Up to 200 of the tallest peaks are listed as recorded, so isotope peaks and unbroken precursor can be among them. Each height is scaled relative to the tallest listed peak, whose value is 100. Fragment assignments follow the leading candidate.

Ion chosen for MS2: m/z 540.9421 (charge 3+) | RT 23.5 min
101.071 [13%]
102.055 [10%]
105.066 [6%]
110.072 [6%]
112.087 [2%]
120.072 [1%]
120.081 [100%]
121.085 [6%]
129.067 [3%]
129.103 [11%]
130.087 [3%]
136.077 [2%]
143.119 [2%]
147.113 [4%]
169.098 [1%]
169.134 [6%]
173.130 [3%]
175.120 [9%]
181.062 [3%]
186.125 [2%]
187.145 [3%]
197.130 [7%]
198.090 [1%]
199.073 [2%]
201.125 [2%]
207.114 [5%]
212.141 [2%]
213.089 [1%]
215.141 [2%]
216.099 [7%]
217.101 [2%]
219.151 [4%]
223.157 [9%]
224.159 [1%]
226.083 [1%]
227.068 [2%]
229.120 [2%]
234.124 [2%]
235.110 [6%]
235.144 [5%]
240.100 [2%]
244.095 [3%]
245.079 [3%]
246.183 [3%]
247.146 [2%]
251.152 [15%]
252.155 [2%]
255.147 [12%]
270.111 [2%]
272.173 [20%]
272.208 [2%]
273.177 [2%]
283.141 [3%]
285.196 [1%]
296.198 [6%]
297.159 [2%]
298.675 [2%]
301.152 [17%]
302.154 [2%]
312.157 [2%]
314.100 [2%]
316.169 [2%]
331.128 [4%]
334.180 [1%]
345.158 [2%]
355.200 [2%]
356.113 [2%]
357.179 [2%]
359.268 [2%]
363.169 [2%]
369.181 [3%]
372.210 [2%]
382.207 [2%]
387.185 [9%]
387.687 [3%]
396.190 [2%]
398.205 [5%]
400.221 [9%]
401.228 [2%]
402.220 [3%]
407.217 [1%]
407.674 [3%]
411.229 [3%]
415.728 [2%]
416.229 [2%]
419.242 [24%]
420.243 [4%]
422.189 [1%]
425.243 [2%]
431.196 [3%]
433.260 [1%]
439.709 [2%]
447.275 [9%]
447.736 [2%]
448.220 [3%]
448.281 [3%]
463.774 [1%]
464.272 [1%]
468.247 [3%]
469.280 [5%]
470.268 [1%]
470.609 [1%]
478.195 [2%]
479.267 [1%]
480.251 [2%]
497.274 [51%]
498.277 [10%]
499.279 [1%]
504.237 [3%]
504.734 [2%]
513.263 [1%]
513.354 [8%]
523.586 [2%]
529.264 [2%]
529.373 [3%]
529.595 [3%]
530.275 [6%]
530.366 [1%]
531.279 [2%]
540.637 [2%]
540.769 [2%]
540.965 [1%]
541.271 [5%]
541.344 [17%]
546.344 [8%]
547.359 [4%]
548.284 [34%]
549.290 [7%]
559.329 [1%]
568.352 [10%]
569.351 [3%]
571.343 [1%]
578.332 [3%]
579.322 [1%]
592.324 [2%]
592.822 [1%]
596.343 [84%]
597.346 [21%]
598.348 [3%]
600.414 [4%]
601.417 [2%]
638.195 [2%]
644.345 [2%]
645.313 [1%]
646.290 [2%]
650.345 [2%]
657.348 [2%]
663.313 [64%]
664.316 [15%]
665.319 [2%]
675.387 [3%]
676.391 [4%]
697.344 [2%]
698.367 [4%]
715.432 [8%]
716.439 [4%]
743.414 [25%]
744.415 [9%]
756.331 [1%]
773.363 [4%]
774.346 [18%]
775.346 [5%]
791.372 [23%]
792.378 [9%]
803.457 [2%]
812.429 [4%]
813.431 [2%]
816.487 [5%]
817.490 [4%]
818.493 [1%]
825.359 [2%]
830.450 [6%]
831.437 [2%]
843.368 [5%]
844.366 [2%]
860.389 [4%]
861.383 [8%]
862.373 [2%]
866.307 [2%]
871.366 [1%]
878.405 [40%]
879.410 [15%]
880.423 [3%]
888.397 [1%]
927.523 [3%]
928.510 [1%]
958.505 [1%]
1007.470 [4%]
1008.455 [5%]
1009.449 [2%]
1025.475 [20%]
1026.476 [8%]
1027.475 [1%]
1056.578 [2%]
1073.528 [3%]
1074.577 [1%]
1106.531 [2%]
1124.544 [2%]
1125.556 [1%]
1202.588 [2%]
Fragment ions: 120.08 immonium F; 596.34 b6; 663.31 y5; 497.27 b5; 878.41 y7; 548.28 y4; 743.41 b7; 419.24 y3; 791.37 y6; 597.35 b6 13C; 272.17 y2; 1025.48 y8; 774.35 y6-NH3; 301.15 b3; 664.32 y5 13C; 879.41 y7 13C; 101.07 immonium Q; 255.15 y2-NH3; 102.06 immonium E; 568.35 a6; 498.28 b5 13C; 792.38 y6 13C; 175.12 y1; 744.42 b7 13C; 387.19 y6-H2O++; 1026.48 y8 13C; 861.38 y7-NH3; 197.13 internal PV; 549.29 y4 13C; 216.10 internal SQ; 296.20 internal PVV; 830.45 b8; 235.11 internal FS; 530.28 y4-H2O; 121.09 immonium F 13C; 169.13 internal PV-CO; 207.11 internal FS-CO; 398.21 b4; 775.35 y6-NH3 13C; 469.28 a5; 1008.46 y8-NH3; 420.24 y3 13C; 812.43 b8-H2O; 773.36 y6-H2O; 331.13 internal SQD; 860.39 y7-H2O; 1007.47 y8-H2O; 219.15 internal VF-CO; 569.35 a6 13C; 369.18 internal GDPV; 244.10 internal QD; 504.24 y8-H2O++; 431.20 y7-NH3++; 402.22 y3-NH3; 283.14 b3-H2O; 411.23 internal DPVV; 598.35 b6 13C2; 245.08 internal DE; 387.69 y6-H2O++ 13C; 578.33 b6-H2O; 1073.53 b10; 217.10 internal SQ 13C; 478.20 internal FSQD; 312.16 internal DPV; 298.68 b6++; 665.32 y5 13C2; 186.13 b2; 504.73 y8-H2O++ 13C; 270.11 internal GDP; 345.16 internal FSQ-H2O; 247.15 internal VF; 273.18 y2 13C; 227.07 internal DE-H2O; 316.17 internal VFS-H2O; 531.28 y4-H2O 13C; 1124.54 y9; 372.21 b7++; 363.17 internal FSQ; 439.71 y7++; 415.73 b8++; 480.25 b5-NH3; 396.19 y6++; 1106.53 y9-H2O; 302.15 b3 13C; 813.43 b8-H2O 13C; 646.29 y5-NH3; 112.09 immonium R-NH3; 169.10 b2-NH3; 479.27 b5-H2O; 213.09 internal DP; 198.09 internal SQ-H2O; 499.28 b5 13C2; 407.22 b8-NH3++; 1027.48 y8 13C2; 958.51 b9; 334.18 internal VFS; 1125.56 y9 13C; 579.32 b6-NH3
Plausible peptides: {"KGDPVVFSQDEFPR": "99%"}
Mass error: +6.2 ppm | Bonds covered: 12 of 13 | Taxon: Acididesulfobacillus acetoxydans | Measured neutral mass: 1619.804 Da | Order not shown by the fragments: K1-G2
Looks chimeric with: HIPVVEQTDAGLLVK (3+, m/z 540.31): 147.11 y1; 246.18 y2; 251.15 b2; 359.27 y3; 447.28 b4; 529.37 y5; 546.34 b5; 600.41 y6; 675.39 b6; 816.49 y8

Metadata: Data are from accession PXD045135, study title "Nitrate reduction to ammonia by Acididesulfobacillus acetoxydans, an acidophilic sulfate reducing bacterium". Organism of origin: Acididesulfobacillus acetoxydans. Digested with trypsin. Recorded with HCD fragmentation (instrument: Orbitrap Exploris 480).